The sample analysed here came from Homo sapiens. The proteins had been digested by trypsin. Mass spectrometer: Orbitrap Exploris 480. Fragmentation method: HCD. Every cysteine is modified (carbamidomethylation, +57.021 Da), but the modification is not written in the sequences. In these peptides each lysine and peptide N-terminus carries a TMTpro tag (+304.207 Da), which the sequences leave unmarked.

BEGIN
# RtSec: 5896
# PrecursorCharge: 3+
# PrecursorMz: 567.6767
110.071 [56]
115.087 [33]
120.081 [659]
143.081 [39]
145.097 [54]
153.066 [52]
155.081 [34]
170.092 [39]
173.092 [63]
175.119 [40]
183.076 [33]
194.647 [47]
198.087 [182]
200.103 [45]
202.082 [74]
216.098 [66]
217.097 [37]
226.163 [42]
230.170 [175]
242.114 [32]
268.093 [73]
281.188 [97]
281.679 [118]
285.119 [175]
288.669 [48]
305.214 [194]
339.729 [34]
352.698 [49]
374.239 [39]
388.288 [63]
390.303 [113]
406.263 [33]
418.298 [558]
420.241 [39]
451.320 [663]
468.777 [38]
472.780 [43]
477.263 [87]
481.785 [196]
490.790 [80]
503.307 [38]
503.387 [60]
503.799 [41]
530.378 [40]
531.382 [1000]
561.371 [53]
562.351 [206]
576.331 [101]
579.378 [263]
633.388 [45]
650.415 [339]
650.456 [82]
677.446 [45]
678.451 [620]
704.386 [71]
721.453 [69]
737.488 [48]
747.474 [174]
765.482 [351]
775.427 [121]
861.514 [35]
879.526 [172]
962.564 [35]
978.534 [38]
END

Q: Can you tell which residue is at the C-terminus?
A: It is lysine (K).

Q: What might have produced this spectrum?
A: LLFSNTAAQK (confident)

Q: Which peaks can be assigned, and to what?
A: b2 531.382; y1 451.320; immonium F 120.081; b3 678.451; b1 418.298; b4 765.482; y3 650.415; y2 579.378; y2-17 562.351; whole tag 305.214; internal NT-18 198.087; b4-18 747.474; b5 879.526; y2-17(2+) 281.679; a1 390.303; a3 650.456; internal SN 202.082; y4 721.453; internal NT 216.098; internal TA 173.092; a2 503.387; internal TA-28 145.097; y2-18 561.371; a4 737.488; internal AQ 200.103; y3-17 633.388; y1(2+) 226.163; internal AA 143.081; y6(2+) 468.777; b5-18 861.514; b6-18 962.564; internal TA-18 155.081; internal AA-28 115.087

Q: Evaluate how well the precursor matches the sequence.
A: Against the calculated m/z of 567.6779, the error is -2.1 ppm.